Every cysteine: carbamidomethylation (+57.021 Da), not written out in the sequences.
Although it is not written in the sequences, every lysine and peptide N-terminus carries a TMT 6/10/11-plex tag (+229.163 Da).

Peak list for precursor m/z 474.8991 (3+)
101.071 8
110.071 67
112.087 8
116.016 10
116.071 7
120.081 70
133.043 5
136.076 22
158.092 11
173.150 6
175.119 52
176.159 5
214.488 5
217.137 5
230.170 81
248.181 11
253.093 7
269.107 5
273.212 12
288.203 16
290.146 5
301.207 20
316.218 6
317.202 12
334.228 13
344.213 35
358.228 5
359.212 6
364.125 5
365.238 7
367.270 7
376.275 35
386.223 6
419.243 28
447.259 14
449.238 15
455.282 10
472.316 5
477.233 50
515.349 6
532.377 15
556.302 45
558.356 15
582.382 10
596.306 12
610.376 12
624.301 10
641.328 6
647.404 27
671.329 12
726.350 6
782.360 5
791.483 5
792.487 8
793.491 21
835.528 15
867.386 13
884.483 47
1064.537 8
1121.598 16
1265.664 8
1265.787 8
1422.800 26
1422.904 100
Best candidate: SCFQDHMIR, high, 99%
Mods: only the fixed ones
Explained intensity: 45%
Bonds covered: 8 of 8
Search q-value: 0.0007
Protein: Epithelial sodium channel subunit beta (SCNN1B, P51168)
Protein positions: 389-397
Taxon: Homo sapiens
Observed mass: 1421.675 Da
Ion assignments: y1 +R = 175.12 | y2 +I = 288.20 | y3 +M = 419.24 | y4 +H = 556.30 | y5 +D = 671.33 | b1 +S = 317.20 | b2 +C = 477.23 | b3 +F = 624.30 | b5 +QD = 867.39 | y1-NH3 = 158.09 | y6-NH3 = 782.36 | a2 = 449.24 | a3 = 596.31 | imm. Q = 101.07 | imm. H = 110.07 | imm. R-NH3 = 112.09 | imm. F = 120.08 | imm. C(cam) = 133.04 | cleaved tag = 230.17

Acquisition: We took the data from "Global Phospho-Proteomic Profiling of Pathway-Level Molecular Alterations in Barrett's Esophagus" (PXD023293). The sample was prepared from Homo sapiens. Sample conditions: material: esophageal biopsy; multiplexed: Barrett's esophagus, paired adjacent normal and non-Barrett's control biopsies. The protease here was trypsin. The mass spectrometer was Q Exactive HF-X. Fragment peaks have been charge-reduced to 1+ wherever their charge could be determined.